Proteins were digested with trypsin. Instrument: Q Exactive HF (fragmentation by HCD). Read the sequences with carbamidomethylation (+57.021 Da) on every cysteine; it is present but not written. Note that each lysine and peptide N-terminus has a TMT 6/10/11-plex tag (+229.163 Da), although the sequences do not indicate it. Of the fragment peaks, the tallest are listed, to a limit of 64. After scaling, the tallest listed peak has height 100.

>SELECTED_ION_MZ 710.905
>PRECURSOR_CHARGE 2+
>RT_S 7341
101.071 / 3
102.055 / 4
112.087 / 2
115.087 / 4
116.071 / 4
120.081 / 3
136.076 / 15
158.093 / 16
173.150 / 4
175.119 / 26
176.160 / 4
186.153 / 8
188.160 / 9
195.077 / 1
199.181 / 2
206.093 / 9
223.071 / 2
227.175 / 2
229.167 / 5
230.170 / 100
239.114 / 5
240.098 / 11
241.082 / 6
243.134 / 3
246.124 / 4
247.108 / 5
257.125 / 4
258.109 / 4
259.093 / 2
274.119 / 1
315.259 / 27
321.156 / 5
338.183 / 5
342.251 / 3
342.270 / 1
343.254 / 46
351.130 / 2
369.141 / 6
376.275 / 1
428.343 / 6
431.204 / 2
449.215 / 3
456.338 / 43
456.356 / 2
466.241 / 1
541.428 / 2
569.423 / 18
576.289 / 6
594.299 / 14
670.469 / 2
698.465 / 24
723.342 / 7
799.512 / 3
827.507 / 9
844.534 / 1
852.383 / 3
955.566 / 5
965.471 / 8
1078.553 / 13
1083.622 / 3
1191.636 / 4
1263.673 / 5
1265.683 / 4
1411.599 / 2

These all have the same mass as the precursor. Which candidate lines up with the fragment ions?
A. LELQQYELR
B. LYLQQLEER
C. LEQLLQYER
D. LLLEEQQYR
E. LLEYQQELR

Answer: D

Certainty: 0.99
Assignments: 175.119 y1, 338.183 y2, 466.241 y3, 594.299 y4, 723.342 y5, 852.383 y6, 965.471 y7, 1078.553 y8, 343.254 b1, 456.338 b2, 569.423 b3, 698.465 b4, 827.507 b5, 955.566 b6, 1083.622 b7, 158.093 y1-NH3, 321.156 y2-NH3, 449.215 y3-NH3, 576.289 y4-H2O, 315.259 a1, 428.343 a2, 541.428 a3, 670.469 a4, 799.512 a5, 199.181 LL-CO internal, 227.175 LL internal, 240.098 EQ-H2O internal, 241.082 EE-H2O internal, 243.134 LE internal, 257.125 QQ internal, 258.109 EQ internal, 259.093 EE internal, 101.071 Q immonium, 102.055 E immonium, 112.087 R-NH3 immonium, 136.076 Y immonium, 230.170 intact tag